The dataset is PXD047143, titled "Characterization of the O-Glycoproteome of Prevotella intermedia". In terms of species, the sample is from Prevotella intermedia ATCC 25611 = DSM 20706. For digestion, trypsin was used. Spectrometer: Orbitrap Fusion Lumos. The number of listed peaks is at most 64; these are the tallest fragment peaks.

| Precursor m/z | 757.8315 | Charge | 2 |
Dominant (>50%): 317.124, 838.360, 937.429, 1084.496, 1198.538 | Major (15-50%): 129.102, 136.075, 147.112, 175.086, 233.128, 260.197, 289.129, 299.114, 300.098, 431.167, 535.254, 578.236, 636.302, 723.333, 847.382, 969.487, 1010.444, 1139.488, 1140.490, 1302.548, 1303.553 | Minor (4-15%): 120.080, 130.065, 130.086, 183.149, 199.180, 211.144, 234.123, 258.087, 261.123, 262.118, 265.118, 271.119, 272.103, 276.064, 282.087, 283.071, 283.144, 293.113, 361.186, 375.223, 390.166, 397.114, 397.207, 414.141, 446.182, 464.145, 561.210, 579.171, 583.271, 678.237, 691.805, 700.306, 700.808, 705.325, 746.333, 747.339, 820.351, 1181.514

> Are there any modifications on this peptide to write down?
Yes, modified as follows: oxidation on W2 and carbamidomethylation on C9.

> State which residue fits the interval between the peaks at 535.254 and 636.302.
The match is threonine (T): gap 101.048, residue mass 101.048.

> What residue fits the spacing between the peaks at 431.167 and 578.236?
A difference of 147.069 is observed; it matches phenylalanine (F), residue mass 147.068.

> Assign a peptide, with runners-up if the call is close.
NW(+15.99)NFVDSTC(+57.02)DLK
Probability: 90%

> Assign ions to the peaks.
838.360: y7, 937.429: y8, 317.124: b2, 1198.538: y10, 1084.496: y9, 723.333: y6, 300.098: b2-17, 299.114: b2-18, 147.112: y1, 431.167: b3, 260.197: y2, 289.129: a2, 535.254: y4, 636.302: y5, 129.102: y1-18, 578.236: b4, 700.808: y11^2, 1181.514: y10-17, 375.223: y3, 120.080: Imm-F, 820.351: y7-18, 691.805: y11-18^2, 130.086: y1-17, 234.123: NF-28 internal, 414.141: b3-17, 262.118: NF internal, 561.210: b4-17, 464.145: DSTC(+57.02) internal, 276.064: C(+57.02)D internal, 361.186: NFV internal, 705.325: y6-18

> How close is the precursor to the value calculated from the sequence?
Referenced to the computed m/z of 757.8326, the error is -1.5 ppm.